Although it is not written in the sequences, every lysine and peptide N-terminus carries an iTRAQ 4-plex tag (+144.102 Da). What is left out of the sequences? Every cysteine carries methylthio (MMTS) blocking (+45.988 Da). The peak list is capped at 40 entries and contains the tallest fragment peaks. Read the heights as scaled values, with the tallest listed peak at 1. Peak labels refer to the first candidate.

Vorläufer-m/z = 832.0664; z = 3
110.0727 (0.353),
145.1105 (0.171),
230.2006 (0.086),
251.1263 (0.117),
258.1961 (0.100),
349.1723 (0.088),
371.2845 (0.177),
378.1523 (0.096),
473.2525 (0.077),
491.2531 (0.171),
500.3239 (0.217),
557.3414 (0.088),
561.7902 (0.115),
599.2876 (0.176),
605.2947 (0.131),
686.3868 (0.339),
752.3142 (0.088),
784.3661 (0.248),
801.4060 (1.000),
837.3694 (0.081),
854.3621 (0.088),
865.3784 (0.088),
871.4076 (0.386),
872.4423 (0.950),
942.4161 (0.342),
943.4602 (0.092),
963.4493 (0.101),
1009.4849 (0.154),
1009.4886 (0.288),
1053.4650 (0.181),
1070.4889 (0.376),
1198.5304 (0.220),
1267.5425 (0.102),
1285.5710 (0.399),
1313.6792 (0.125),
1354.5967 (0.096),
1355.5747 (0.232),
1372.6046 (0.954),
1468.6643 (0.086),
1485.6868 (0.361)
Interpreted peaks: y5 = 599.2876 | y7 +GQ = 784.3661 | y8 +S = 871.4076 | y9 +A = 942.4161 | y10 +Q = 1070.4889 | y11 +Q = 1198.5304 | y12 +S = 1285.5710 | y13 +S = 1372.6046 | y14 +L = 1485.6868 | b1 +L = 258.1961 | b2 +L = 371.2845 | b3 +E = 500.3239 | b4 +G = 557.3414 | b5 +E = 686.3868 | b6 +D = 801.4060 | b7 +A = 872.4423 | b8 +H = 1009.4886 | b9²⁺ +L = 561.7902 | y8-NH3 = 854.3621 | y10-NH3 = 1053.4650 | y12-H2O = 1267.5425 | y13-H2O = 1354.5967 | y13-NH3 = 1355.5747 | y14-NH3 = 1468.6643 | a1 = 230.2006 | Imm-H = 110.0727 | intact tag = 145.1105
Peptide: LLEGEDAHLSSQQASGQSYSSR
Probability: 99%
Error: -3.2 ppm | Explained intensity: 85% | Source protein: Keratin, type I cytoskeletal 16 (KRT16, P08779) | Position in protein: 420-441 | Measured neutral mass: 2493.177 Da | Order not shown by the fragments: G16-Q17, S18-R22

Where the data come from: Species: Acidithiobacillus ferrooxidans ATCC 53993. Experimental condition: strain: ATCC 53993; material: cells; itraq mix: control (114), adapted to 100 mM CdSO4 (115), 60 min shock in 75 mM CdSO4 (116). Digestion enzyme: trypsin. Data were collected on TripleTOF 5600.